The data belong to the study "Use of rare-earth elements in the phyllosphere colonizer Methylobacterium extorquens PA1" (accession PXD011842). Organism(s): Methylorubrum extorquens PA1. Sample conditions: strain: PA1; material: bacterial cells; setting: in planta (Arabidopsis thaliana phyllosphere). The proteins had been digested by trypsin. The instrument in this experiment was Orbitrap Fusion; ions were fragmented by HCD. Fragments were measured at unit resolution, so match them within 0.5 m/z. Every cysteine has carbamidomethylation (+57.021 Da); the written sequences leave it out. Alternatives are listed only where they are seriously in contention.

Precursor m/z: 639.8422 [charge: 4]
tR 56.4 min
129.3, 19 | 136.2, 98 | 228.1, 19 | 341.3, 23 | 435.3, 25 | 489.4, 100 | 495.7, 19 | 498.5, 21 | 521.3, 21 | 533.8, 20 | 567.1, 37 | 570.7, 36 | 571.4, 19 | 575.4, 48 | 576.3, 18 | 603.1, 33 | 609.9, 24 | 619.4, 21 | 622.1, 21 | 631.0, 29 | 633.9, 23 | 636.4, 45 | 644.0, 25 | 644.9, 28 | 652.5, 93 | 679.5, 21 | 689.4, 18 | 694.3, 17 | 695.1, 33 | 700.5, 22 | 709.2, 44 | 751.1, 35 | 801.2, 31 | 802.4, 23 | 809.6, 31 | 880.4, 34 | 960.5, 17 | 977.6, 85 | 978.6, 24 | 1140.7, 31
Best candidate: KLVKPELLNNPGIYPDETTMQR
Certainty: 90%
Molecular formula: C113H186N30O35S
Residues the ladder does not order: K1-V3, K4-N10, P11-G12, D16-E17, T18-R22
Fragment annotation: 489.4 (y8²⁺), 136.2 (immonium Y), 652.5 (b12²⁺), 977.6 (y8), 575.4 (b10²⁺), 636.4 (y5), 709.2 (b13²⁺), 570.7 (y9²⁺), 880.4 (y7), 1140.7 (y9), 978.6 (y8 iso1), 341.3 (b3), 619.4 (y5-NH3), 960.5 (y8-NH3)